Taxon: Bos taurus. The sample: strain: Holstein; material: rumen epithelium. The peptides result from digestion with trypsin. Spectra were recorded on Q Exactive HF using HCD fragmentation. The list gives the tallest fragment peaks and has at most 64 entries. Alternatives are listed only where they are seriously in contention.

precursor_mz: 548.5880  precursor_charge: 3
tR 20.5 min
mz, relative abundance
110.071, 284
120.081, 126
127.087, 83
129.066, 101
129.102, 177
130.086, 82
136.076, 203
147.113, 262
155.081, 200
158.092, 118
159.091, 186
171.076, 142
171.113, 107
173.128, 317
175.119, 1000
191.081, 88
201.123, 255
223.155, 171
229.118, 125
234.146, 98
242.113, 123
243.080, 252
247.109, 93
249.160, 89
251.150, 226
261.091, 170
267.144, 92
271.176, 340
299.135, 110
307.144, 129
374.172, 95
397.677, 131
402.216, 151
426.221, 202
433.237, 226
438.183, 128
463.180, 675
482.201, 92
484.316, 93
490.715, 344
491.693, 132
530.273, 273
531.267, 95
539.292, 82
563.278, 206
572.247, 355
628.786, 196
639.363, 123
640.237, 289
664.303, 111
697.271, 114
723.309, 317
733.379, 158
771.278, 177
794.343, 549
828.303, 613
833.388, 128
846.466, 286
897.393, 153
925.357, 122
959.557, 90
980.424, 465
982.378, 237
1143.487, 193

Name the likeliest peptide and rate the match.
AGSTALYWAC[Carbamidomethyl]HGGHR - very strong, 99%

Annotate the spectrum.
mz,ion
110.071,immonium H
129.066,b2
136.076,immonium Y
158.092,y1-NH3
159.091,immonium W
175.119,y1
299.135,b4-H2O
397.677,y7^2+
426.221,y4
482.201,y8-NH3^2+
490.715,y8^2+
563.278,y5
572.247,y9^2+
628.786,y10^2+
664.303,y11^2+
723.309,y6
794.343,y7
980.424,y8
1143.487,y9
Likely interfering peptide: LGPGMSDMC[Carbamidomethyl]K, 2+, precursor 548.23. Ions: y1 147.113, b2 171.113, y2 307.144, y3 438.183, y5 640.237, y6 771.278, y7 828.303, y8 925.357, y9 982.378